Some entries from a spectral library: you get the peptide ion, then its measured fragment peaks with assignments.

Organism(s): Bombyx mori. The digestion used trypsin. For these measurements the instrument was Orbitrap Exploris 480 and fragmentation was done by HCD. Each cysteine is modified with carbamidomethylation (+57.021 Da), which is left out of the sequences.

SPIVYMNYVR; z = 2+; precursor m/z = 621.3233
129.103|2
136.076|9 imm. Y
147.113|1
151.051|2
157.098|51 a2
158.094|2 y1-17
159.093|1
175.120|19 y1
183.150|25 internal PI-28
185.093|50 b2
185.166|9 internal IV-28
211.145|17 internal PI
213.161|4 internal IV
235.146|4 internal VY-28
246.092|3 internal MN
250.120|2 internal NY-28
252.172|1
257.162|4 y2-17
263.141|4 internal VY
267.118|2 internal YM-28
274.189|3 y2
278.116|3 internal NY
280.167|9 b3-18
295.113|2 internal YM
298.178|37 b3
310.214|6 internal PIV
369.252|6 a4
376.225|1 internal IVY
377.183|2 internal NYV
379.236|1 b4-18
397.247|9 b4
409.156|9 internal YMN
420.227|3 y3-17
437.253|4 y3
463.201|1
508.225|3 internal VYMN
534.271|4 y4-17
544.224|2
551.297|11 y4
560.313|1 b5
572.221|3 internal YMNY
626.269|2
643.290|1
660.387|3
665.311|2 y5-17
671.289|2
682.339|29 y5
828.376|4 y6-17
845.402|100 y6
879.514|1
927.450|2 y7-17
944.472|93 y7
1057.556|37 y8
1067.542|1
1154.611|1 y9
Conf.: 0.99

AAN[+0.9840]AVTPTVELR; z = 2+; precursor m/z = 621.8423
129.103|17
130.087|8
136.077|55
141.067|9
141.103|5
143.082|21 b2
147.114|12
159.078|47
159.093|7
169.098|10
171.114|8
173.130|6
175.120|29 y1
178.136|5
183.114|5
187.073|14
187.109|27
187.143|6
197.130|6
201.125|14
207.114|8
212.105|5
215.104|10
215.139|6
223.157|32
232.142|9
235.110|5
241.119|6
251.152|31
258.111|17 b3
272.172|7
286.142|12 internal N[+0.9840]AV
288.205|14 y2
301.154|9
311.174|5
329.143|9
357.179|8 internal AN[+0.9840]AV
357.713|11 y6^2
378.171|5
382.212|6
387.189|6 internal N[+0.9840]AVT
400.223|6 y3-17
416.264|5
448.236|10
504.150|8
513.282|7
547.308|5
604.334|6
617.369|6 y5
626.365|6
707.337|6
714.420|100 y6
771.442|14
794.369|27
815.468|79 y7
820.382|7
865.408|22
891.422|9
914.538|69 y8
985.581|7 y9
992.468|37
1028.475|16
1100.602|20 y10
1105.552|13
Conf.: 0.99